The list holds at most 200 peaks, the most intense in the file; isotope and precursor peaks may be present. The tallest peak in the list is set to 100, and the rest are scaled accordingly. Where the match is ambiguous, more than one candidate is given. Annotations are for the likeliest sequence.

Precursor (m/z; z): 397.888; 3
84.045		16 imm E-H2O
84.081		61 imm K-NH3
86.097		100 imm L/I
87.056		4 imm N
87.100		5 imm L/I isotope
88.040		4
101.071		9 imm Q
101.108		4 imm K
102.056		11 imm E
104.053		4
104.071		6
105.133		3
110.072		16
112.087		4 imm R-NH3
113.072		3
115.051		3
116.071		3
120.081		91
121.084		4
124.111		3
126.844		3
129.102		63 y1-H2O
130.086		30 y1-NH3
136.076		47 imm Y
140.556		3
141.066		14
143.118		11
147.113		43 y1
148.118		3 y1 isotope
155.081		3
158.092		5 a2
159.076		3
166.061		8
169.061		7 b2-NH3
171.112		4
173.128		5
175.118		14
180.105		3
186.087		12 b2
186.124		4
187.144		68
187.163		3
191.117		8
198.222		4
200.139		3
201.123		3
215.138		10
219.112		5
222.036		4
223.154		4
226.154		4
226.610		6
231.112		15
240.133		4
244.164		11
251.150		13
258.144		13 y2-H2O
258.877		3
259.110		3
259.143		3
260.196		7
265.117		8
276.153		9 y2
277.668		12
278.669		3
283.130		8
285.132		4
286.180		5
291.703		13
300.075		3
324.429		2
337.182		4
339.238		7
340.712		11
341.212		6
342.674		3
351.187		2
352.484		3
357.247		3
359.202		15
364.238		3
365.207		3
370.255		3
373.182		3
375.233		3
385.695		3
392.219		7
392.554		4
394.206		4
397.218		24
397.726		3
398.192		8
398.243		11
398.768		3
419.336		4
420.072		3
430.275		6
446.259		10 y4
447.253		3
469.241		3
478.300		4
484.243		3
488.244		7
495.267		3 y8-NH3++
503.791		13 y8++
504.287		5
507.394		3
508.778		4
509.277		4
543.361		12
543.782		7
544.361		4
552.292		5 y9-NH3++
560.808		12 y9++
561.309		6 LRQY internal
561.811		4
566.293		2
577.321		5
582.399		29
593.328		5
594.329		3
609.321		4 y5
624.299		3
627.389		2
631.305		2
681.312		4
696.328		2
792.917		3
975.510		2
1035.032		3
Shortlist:
1) ANLRQYGLEK (secure)
Modifications: none
Molecular formula: C52H86N16O16
Share of listed intensity explained: 41%
Backbone bonds with an ion: 6 of 9
Organism: Homo sapiens
Observed mass: 1190.642 Da

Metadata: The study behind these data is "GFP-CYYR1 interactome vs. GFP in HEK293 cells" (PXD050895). Source species: Homo sapiens. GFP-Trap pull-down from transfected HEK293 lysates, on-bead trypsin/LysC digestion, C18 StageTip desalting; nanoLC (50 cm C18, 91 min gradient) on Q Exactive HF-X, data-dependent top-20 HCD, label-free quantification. Sample conditions: strain: HEK293; material: cell lysate; extract: GFP-Trap affinity pull-down. The protein sample was treated with trypsin for digestion. These are HCD spectra acquired on Q Exactive HF-X.